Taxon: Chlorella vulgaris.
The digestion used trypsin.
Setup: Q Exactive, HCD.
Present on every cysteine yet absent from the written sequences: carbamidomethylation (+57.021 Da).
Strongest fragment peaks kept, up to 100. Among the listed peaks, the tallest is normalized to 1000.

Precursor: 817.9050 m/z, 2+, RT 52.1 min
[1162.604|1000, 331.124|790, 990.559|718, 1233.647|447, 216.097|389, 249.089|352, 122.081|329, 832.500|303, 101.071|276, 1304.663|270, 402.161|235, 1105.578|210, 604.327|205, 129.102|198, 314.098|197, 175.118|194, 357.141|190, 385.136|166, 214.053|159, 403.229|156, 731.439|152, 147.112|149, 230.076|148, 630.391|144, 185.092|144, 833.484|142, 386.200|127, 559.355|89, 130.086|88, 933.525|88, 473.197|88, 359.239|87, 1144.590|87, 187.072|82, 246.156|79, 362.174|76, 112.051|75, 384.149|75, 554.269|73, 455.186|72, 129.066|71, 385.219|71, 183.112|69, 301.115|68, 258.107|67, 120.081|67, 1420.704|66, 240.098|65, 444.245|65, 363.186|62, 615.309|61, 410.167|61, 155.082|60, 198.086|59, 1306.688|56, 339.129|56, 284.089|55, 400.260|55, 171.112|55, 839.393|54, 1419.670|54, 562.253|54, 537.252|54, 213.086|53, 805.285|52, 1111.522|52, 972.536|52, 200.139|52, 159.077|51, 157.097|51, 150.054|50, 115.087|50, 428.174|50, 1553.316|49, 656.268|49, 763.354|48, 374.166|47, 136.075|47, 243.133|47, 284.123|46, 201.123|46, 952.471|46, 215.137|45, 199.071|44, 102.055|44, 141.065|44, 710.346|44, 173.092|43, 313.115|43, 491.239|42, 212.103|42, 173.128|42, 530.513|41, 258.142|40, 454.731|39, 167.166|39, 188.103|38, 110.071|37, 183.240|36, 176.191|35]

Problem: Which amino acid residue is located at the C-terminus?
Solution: R, that is, arginine.

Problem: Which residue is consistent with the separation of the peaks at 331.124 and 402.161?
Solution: Spacing 71.037 -> alanine (A), residue mass 71.037.

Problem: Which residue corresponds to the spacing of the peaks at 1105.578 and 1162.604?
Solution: Gap: 57.026 | Match: glycine (G) | Residue mass: 57.021

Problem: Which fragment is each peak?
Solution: int AG-CO (101.071); int AG (129.066); int GT-H2O (141.065); int TA-H2O (155.082); int GT (159.077); int TA (173.092); int TV-CO (173.128); y1 (175.118); int TV-H2O (183.112); int DA (187.072); a2 (188.103); b2-H2O (198.086); b2-NH3 (199.071); int TV (201.123); b2 (216.097); int ND (230.076); y2 (246.156); int DAA (258.107); int NDA (301.115); b3-H2O (313.115); b3-NH3 (314.098); b3 (331.124); y3 (359.239); a4 (374.166); b4-H2O (384.149); b4-NH3 (385.136); b4 (402.161); b5-H2O (455.186); b5 (473.197); y5 (559.355); y6 (630.391); y7 (731.439); y9 (933.525); y10-H2O (972.536); y10 (990.559); y11 (1105.578); y12-H2O (1144.590); y12 (1162.604); y13 (1233.647); y14 (1304.663)

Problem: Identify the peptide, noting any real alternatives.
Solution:
1. TNDAAGDGTTTATVLAR	almost certain

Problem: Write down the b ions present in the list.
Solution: b2, b3, b4 and b5.